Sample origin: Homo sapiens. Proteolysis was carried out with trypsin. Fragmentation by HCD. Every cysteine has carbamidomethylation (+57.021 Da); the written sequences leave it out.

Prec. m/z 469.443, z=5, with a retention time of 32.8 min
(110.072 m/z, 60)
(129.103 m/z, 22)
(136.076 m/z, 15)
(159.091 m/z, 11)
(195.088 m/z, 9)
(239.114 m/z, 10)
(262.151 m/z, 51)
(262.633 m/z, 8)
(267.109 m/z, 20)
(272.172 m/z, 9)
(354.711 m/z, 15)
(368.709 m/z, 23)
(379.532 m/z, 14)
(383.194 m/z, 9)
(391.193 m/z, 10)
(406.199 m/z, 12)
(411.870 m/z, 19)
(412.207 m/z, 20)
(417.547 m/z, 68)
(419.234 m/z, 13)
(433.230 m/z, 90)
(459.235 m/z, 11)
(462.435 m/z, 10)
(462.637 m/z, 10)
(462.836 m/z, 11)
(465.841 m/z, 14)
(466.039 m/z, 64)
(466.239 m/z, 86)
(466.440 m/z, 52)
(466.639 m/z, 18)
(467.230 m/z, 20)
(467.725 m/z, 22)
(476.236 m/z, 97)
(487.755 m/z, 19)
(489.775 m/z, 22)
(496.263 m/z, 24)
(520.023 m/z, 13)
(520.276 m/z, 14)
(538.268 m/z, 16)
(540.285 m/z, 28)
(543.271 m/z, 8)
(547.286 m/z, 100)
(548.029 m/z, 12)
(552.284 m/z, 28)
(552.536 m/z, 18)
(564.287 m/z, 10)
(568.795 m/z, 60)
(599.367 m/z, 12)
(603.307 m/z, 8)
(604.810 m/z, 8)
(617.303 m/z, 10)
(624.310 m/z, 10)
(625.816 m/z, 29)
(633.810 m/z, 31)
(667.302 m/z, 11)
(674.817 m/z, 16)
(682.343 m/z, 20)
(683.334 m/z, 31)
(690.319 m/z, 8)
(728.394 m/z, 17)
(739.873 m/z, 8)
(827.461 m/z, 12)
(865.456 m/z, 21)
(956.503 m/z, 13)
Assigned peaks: 262.151 y2, 391.193 y3, 538.268 y4, 667.302 y5, 412.207 y6 2+, 476.236 y7 2+, 540.285 y8 2+, 568.795 y9 2+, 379.532 y9 3+, 625.816 y10 2+, 417.547 y10 3+, 683.334 y11 2+, 739.873 y12 2+, 267.109 b2, 262.633 b4 2+, 368.709 b6 2+, 865.456 b7, 433.230 b7 2+, 489.775 b8 2+, 547.286 b9 2+, 467.230 y7-H2O 2+, 467.725 y7-NH3 2+, 617.303 y10-NH3 2+, 674.817 y11-NH3 2+, 624.310 b11-NH3 2+, 239.114 a2, 465.841 prec-H2O 5+, 466.039 prec-NH3 5+, 110.072 immonium H, 466.239 prec-NH3 5+ M+1, 466.440 prec-NH3 5+ M+2, 466.639 prec-NH3 5+ M+3
Candidate: HETRLVEIDNGKQREFESR, probability 99%
Chemical formula: C98H159N33O34
Explained intensity: 71%
Species: Homo sapiens
Measured neutral mass: 2342.179 Da